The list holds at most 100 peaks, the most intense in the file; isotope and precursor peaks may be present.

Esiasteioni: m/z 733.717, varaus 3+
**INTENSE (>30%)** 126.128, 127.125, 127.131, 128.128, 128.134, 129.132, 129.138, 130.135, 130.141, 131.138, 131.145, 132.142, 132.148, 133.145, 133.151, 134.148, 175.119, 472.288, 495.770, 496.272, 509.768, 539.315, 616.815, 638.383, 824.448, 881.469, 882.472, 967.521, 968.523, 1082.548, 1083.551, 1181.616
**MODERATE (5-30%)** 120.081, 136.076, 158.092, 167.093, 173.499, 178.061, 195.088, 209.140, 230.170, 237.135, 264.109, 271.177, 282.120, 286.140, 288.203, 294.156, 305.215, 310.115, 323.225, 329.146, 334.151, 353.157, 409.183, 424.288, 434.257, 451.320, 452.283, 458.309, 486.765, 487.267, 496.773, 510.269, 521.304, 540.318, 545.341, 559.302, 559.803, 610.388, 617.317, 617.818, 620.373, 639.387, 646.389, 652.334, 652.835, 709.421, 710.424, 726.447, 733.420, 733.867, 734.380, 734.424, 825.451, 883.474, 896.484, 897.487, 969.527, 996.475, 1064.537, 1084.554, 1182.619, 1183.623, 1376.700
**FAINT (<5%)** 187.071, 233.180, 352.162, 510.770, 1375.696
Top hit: (tmtpro)-FSVADGHVDAYSTSAVLR (high, 99%)
Elemental formula: C91[13C]7H152N24[15N]2O31
Matched intensity: 84%
Backbone bonds with an ion: 15 of 17
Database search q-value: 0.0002
Observed mass: 2198.129 Da
Order not fixed by the main ion series: Y11-S12, A15-V16
What each peak is: 120.08: immonium F, 126.13: reporter ion, 127.13: reporter ion, 127.13: reporter ion, 128.13: reporter ion, 128.13: reporter ion, 129.13: reporter ion, 129.14: reporter ion, 130.14: reporter ion, 130.14: reporter ion, 131.14: reporter ion, 131.15: reporter ion, 132.14: reporter ion, 132.15: reporter ion, 133.15: reporter ion, 133.15: reporter ion, 134.15: reporter ion, 136.08: immonium Y, 158.09: y1-NH3+, 167.09: int(GH-CO), 175.12: y1+, 187.07: int(AD), 195.09: int(GH), 209.14: int(HV-CO), 237.14: int(HV), 271.18: y2-NH3+, 286.14: int(VAD), 288.20: y2+, 294.16: int(GHV), 305.22: whole tag, 310.12: int(DGH), 352.16: int(HVD), 409.18: int(DGHV), 424.29: a1+, 452.28: b1+, 458.31: y4+, 509.77: b7++, 510.27: b7++ isotope, 510.77: b7++ 2nd isotope, 521.30: b2-H2O+, 539.32: b2+, 540.32: b2+ isotope, 545.34: y5+, 559.30: b8++, 559.80: b8++ isotope, 610.39: a3+, 616.82: b9++, 617.32: b9++ isotope, 617.82: b9++ 2nd isotope, 620.37: b3-H2O+, 638.38: b3+, 639.39: b3+ isotope, 646.39: y6+, 652.33: b10++, 652.84: b10++ isotope, 709.42: b4+, 710.42: b4+ isotope, 824.45: b5+, 825.45: b5+ isotope, 881.47: b6+, 882.47: b6+ isotope, 883.47: b6+ 2nd isotope, 896.48: y8+, 897.49: y8+ isotope, 967.52: y9+, 968.52: y9+ isotope, 969.53: y9+ 2nd isotope, 1064.54: y10-H2O+, 1082.55: y10+, 1083.55: y10+ isotope, 1084.55: y10+ 2nd isotope, 1181.62: y11+, 1182.62: y11+ isotope, 1183.62: y11+ 2nd isotope, 1375.70: y13+, 1376.70: y13+ isotope

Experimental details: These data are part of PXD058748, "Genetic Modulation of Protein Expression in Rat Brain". The sample was obtained from Rattus norvegicus. The protease here was trypsin. Data were collected with HCD fragmentation on Orbitrap Fusion.